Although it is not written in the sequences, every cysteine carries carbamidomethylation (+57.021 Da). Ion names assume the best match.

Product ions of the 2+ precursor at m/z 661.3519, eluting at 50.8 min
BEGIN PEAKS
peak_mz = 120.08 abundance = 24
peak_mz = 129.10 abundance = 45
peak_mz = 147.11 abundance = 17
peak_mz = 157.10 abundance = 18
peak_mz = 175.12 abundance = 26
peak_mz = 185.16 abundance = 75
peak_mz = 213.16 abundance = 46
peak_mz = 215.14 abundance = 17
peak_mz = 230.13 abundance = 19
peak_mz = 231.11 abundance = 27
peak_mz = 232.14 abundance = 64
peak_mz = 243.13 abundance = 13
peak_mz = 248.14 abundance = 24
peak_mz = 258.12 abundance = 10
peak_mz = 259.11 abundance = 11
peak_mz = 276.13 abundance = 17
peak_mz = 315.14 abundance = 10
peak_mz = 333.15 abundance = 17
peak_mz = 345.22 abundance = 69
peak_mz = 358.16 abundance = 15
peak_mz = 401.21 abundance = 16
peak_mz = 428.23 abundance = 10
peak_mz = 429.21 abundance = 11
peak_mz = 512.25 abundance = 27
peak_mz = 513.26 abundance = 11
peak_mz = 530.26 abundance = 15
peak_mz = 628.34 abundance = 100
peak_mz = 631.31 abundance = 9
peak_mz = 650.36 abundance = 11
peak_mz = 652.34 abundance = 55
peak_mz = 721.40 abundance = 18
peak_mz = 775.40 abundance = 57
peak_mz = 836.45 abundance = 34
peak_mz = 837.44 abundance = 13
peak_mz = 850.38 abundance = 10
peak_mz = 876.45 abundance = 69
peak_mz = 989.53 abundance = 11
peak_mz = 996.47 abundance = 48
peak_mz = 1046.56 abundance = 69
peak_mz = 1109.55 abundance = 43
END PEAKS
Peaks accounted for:
y(1) +R 175.12
y(3) +GI 345.22
y(6) +PAD 628.34
y(7) +F 775.40
y(8) +T 876.45
y(9) +L 989.53
y(10) +G 1046.56
b(2) +QF 276.13
b(3) +G 333.15
b(2)-H2O 258.12
b(2)-NH3 259.11
b(3)-H2O 315.14
b(4)-H2O 428.23
b(4)-NH3 429.21
b(5)-NH3 530.26
a(2) 248.14
parent-H2O²⁺ 652.34
int. LT 215.14
immonium F 120.08
Match: QFGLTFPADGIR (prob. 0.90)
Modifications: none
Calculated mass: 1320.6826 Da
Explained intensity: 52%
Bonds covered: 7 of 11
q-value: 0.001
Protein: SH3 domain-containing protein (eps-8, A0A4V6M3U0)
Measured neutral mass: 1320.689 Da

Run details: The sample originates from Caenorhabditis elegans. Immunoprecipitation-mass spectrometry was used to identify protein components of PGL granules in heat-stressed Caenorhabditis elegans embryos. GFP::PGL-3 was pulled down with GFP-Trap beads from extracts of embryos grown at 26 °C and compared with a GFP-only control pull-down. The peptides result from digestion with trypsin. The mass spectrometer used was Orbitrap Exploris 480, with HCD as the fragmentation method.